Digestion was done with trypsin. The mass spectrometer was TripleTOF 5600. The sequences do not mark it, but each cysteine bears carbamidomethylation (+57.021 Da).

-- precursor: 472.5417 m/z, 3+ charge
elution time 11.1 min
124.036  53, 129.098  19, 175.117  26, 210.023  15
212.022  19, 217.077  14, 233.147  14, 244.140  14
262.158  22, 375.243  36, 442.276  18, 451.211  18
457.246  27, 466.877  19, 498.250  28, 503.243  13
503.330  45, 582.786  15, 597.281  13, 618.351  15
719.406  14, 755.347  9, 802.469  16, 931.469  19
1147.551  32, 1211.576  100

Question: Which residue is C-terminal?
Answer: It is arginine (R).

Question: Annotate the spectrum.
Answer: 175.12 is y1 +R, 262.16 is y2 +S, 375.24 is y3 +L, 503.33 is y4 +K, 618.35 is y5 +D, 719.41 is y6 +T, 498.25 is y8²⁺ +EM(ox), 1211.58 is y10 +SE, 244.14 is y2-H2O, 1147.55 is y10-CH4SO, 597.28 is y10-H2O²⁺, 451.21 is precursor-CH4SO³⁺, 466.88 is precursor-NH3³⁺

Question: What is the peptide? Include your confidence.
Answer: GM(ox)SEEM(ox)TDKLSR (prob. 99%)

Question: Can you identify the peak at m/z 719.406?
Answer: The m/z 719.406 peak is y6, meaning the last 6 residues (TDKLSR), charge 1+.

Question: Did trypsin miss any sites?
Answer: Missed after K9; count 1.

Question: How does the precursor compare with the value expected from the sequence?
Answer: Calc. m/z 472.5429, error -2.5 ppm.